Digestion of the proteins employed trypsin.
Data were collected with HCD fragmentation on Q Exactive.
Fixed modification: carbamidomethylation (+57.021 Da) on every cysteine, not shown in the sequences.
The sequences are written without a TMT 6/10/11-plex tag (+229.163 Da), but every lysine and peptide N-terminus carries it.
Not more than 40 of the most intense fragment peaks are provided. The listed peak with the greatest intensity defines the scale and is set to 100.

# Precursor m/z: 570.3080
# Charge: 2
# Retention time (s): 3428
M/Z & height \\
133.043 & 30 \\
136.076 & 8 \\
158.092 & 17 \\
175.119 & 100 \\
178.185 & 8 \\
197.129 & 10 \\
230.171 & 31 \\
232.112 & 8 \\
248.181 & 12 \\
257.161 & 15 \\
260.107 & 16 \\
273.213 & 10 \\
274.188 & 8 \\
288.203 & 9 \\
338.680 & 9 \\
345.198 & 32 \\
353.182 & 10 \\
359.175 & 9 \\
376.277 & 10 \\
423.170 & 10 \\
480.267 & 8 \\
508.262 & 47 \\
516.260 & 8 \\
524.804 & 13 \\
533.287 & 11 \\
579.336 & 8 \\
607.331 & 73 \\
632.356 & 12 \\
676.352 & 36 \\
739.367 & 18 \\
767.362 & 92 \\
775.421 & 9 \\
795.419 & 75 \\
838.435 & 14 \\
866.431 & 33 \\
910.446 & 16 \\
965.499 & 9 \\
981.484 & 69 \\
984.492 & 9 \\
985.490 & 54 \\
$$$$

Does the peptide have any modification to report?
No, none to report.

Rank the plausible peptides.
DYVCVVR (near certain)

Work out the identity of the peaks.
175.119 y1+; 274.188 y2+; 533.287 y4+; 632.356 y5+; 795.419 y6+; 345.198 b1+; 508.262 b2+; 607.331 b3+; 767.362 b4+; 866.431 b5+; 965.499 b6+; 158.092 y1-NH3+; 257.161 y2-NH3+; 516.260 y4-NH3+; 480.267 a2+; 579.336 a3+; 739.367 a4+; 838.435 a5+; 232.112 int. VC-CO; 260.107 int. VC; 359.175 int. VCV; 423.170 int. YVC; 133.043 C(cam) immonium; 136.076 Y immonium; 230.171 intact tag

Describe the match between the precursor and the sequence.
Error +0.6 ppm vs. calculated m/z 570.3077.

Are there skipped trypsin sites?
No site was missed.

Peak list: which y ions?
y1, y2, y4, y5 and y6.